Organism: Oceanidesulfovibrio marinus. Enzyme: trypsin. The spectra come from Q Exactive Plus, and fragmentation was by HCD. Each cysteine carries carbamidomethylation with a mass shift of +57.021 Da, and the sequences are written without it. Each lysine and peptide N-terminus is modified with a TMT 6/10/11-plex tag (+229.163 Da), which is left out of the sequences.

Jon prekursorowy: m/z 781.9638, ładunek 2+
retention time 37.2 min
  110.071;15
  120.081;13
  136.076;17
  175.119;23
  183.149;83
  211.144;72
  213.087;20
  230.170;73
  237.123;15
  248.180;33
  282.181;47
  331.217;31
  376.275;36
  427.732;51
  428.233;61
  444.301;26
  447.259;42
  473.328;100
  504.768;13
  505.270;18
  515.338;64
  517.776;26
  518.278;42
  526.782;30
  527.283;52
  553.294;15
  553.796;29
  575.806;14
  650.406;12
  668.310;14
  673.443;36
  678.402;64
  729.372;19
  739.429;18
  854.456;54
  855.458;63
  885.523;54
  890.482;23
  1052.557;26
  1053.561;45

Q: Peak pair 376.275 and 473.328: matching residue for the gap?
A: The interval measures 97.053 and matches proline (P), residue mass 97.053.

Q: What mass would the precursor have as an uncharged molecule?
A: Applying (m/z − 1.00728) × 2 yields 1561.913 Da.

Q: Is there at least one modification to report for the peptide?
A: No, there is none to report.

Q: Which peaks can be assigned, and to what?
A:
136.076	immonium Y
230.170	intact tag
331.217	b1
376.275	y1
444.301	b2
473.328	y2
515.338	b3
650.406	a4
673.443	y4
678.402	b4
885.523	y6
890.482	b6

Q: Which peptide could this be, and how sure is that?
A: TIAYPDSLPK
Estimated confidence: almost certain

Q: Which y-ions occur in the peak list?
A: y1, y2, y4 and y6.